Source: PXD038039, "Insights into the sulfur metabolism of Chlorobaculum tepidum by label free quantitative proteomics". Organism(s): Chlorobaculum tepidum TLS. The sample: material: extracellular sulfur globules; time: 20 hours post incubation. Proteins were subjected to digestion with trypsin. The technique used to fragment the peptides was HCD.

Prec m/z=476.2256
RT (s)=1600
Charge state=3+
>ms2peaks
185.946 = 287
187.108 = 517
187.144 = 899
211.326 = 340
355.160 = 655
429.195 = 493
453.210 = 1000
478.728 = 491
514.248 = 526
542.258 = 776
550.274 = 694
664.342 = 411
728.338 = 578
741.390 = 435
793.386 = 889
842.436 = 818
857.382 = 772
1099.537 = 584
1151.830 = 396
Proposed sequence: QGDVAVEDYM(+15.99)RK (fairly high)
Calculated monoisotopic mass: 1425.6558 Da
Mass error: -0.6 ppm
Backbone bonds with an ion: 4 of 11
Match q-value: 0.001
Species: Chlorobaculum tepidum
Residues whose order the peaks leave open: Q1-V4, D8-K12
Fragment matches:
  728.338 y5
  857.382 y6
  429.195 y6^2+
  478.728 y7^2+
  514.248 y8^2+
  664.342 y5-CH4SO
  793.386 y6-CH4SO
  453.210 b5-H2O